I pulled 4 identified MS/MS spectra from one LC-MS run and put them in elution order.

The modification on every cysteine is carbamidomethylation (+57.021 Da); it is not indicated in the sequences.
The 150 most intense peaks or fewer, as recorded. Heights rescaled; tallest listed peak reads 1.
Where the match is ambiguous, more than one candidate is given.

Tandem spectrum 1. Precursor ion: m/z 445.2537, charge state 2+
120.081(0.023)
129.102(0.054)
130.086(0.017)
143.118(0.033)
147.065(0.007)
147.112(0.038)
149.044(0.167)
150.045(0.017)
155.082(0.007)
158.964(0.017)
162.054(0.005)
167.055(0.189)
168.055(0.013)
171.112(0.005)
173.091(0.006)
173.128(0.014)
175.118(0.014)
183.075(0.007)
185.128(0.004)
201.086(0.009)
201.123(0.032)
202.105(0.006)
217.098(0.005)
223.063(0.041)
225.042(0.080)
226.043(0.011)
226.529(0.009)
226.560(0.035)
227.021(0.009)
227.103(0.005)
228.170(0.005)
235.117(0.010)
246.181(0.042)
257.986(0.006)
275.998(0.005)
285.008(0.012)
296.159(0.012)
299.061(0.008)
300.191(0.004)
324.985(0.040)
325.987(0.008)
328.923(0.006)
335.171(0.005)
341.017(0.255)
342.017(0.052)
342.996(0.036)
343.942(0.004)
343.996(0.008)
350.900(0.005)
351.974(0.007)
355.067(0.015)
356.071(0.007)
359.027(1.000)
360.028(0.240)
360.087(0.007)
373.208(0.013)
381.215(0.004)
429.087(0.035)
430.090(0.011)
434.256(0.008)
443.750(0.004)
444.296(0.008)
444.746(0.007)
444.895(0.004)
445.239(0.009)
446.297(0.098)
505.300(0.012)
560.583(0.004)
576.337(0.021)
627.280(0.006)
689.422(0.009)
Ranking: {"EALAASTVK": "probable"}
Bonds covered: 6 of 8; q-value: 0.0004; Stretches of unproven order: E1-A2, S6-T7
Fragment assignments: y1-H2O at 129.102, y1-NH3 at 130.086, y1 at 147.112, a2 at 173.091, b2-H2O at 183.075, b2 at 201.086, y2-H2O at 228.170, y2 at 246.181, b3-H2O at 296.159, y4 at 434.256, y5 at 505.300, y6 at 576.337, y7 at 689.422

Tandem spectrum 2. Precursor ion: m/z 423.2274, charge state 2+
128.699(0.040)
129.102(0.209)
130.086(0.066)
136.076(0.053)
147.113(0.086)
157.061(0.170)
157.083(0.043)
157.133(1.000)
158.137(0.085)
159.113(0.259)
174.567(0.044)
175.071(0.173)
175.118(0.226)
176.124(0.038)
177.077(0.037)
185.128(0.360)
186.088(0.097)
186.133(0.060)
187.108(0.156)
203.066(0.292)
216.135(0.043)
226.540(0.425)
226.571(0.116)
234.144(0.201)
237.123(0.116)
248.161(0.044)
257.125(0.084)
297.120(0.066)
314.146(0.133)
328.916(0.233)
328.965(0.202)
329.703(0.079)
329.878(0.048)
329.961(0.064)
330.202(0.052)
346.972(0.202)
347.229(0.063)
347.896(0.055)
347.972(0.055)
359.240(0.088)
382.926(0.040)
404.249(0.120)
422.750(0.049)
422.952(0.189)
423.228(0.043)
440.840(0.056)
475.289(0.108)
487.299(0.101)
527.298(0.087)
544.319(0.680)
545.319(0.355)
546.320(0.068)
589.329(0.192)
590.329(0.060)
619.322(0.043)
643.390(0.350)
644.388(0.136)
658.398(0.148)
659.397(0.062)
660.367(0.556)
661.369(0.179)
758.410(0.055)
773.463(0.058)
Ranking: {"SDVGQALR": "secure"}
Bonds covered: 6 of 7; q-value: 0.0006; Stretches of unproven order: A6-L7
Fragment assignments: a2 at 175.071, y1 at 175.118, y1 M+1 at 176.124, b2 at 203.066, int(GQA) at 257.125, y3 at 359.240, precursor 2+ at 423.228, y4 at 487.299, y5-NH3 at 527.298, y5 at 544.319, y5 M+1 at 545.319, y5 M+2 at 546.320, y6 at 643.390, y6 M+1 at 644.388, y7 at 758.410

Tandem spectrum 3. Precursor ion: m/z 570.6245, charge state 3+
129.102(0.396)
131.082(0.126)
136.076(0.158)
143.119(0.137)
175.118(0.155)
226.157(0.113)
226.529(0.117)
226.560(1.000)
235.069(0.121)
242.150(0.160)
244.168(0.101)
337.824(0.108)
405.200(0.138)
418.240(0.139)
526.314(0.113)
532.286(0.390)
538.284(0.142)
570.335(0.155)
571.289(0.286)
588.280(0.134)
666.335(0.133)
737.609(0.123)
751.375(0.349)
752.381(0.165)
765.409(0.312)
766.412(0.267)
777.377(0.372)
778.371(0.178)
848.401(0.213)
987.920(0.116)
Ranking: {"VGIMHVGAPAGGMNAATR": "probable"}
Bonds covered: 7 of 17; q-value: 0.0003; Stretches of unproven order: V1-H5, V6-A8, G11-M13, A15-T17
Fragment assignments: a2 at 129.102, y1 at 175.118, y4 at 418.240, y5 at 532.286, b5 at 538.284, b8 at 765.409, b8 M+1 at 766.412, y8 at 777.377, y9 at 848.401

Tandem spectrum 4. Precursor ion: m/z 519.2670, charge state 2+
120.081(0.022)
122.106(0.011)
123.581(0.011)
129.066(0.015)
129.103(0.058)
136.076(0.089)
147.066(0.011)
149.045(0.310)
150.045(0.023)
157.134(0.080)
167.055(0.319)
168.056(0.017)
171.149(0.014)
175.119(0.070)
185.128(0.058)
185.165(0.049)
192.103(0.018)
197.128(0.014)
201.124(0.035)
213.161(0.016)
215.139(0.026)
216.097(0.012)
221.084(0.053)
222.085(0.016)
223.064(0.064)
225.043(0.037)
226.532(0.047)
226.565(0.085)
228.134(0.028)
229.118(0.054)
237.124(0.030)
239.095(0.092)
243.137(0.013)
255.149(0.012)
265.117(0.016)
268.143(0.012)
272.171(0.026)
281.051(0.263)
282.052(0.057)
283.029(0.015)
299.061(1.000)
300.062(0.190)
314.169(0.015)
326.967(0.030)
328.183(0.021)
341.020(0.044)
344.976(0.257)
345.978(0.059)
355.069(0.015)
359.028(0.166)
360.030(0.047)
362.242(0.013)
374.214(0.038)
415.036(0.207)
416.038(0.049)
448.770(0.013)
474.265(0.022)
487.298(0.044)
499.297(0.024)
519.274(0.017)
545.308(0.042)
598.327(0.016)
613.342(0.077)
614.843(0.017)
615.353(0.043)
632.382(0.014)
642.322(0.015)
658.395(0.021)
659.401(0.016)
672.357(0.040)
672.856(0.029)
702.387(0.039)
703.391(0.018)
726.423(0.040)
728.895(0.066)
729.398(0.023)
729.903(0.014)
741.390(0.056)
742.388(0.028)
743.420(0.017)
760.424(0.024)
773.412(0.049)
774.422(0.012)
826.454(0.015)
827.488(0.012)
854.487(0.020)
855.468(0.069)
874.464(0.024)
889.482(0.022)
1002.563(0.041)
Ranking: {"YTDIAGLER": "probable"}
Bonds covered: 6 of 8; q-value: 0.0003; Stretches of unproven order: G6-E8
Fragment assignments: immonium Y at 136.076, y1 at 175.119, a2 at 237.124, b2 at 265.117, y4 at 474.265, y5 at 545.308, y6 at 658.395, y6 M+1 at 659.401, y7 at 773.412, y7 M+1 at 774.422, y8 at 874.464

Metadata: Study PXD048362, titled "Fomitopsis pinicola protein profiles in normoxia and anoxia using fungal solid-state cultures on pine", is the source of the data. organism=Fomitopsis pinicola. Protein digestion was performed with trypsin. MS instrument: Orbitrap Exploris 480.